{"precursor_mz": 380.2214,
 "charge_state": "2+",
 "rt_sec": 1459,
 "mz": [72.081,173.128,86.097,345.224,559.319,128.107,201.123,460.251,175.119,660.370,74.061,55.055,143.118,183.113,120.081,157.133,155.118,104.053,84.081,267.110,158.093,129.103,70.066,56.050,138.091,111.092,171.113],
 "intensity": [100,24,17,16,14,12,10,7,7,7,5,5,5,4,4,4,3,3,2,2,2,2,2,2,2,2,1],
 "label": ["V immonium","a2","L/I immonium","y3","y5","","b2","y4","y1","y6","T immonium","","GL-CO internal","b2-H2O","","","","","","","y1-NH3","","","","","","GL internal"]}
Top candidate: VTVDGLR
Estimated probability: 99%
PTMs: none | Molecular formula: C32H58N10O11 | Theoretical neutral mass: 758.4287 Da | Mass error: -0.5 ppm | Intensity explained: 83% | Cleavages seen: 5 of 6 | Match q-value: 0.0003 | Source protein: Phosphoserine aminotransferase (serC, Q8XEA7) | Protein positions: 123-129 | Measured neutral mass: 758.428 Da | Stretches of unproven order: G5-L6

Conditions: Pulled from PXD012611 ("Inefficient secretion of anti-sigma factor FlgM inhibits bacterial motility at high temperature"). The material is from Escherichia coli. Experimental condition: run type: fraction series; material: cells; pool: peptides of all growth temperatures (37°C and 42°C); extract: high pH reversed-phase peptide fraction. The digestion used trypsin. Mass spectrometer: Q Exactive.